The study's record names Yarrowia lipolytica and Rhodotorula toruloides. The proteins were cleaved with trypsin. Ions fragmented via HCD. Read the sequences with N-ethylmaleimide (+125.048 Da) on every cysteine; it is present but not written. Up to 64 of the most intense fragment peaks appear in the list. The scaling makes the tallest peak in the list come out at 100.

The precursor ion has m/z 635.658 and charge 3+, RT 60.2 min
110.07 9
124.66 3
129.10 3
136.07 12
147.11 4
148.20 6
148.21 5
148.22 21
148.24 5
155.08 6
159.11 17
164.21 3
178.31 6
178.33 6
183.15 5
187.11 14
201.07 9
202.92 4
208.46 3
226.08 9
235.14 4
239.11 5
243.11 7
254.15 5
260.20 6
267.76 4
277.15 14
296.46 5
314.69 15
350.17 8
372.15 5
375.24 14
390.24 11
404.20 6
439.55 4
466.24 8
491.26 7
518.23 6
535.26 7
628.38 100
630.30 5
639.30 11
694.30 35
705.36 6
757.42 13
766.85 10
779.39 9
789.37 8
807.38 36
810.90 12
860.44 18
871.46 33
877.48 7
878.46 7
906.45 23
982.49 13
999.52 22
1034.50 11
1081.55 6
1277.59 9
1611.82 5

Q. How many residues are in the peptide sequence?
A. A total of 16 residues.

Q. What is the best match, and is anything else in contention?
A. HTLNCLVQNEPGVLSR
Estimated probability: 99%
Could also be: none

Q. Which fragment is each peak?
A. imm(H) at 110.07; internal PG at 155.08; b2 at 239.11; internal QN at 243.11; internal PGV at 254.15; y6^2 at 314.69; internal QNE at 372.15; y3 at 375.24; b6^2 at 404.20; b4 at 466.24; y9-H2O^2 at 491.26; y6 at 628.38; b10-H2O^2 at 630.30; b10^2 at 639.30; b5 at 694.30; y7 at 757.42; a6 at 779.39; b6-H2O at 789.37; b6 at 807.38; y8 at 871.46; a7 at 878.46; b7 at 906.45; y9-NH3 at 982.49; y9 at 999.52; b8 at 1034.50; y10-NH3 at 1081.55; b10 at 1277.59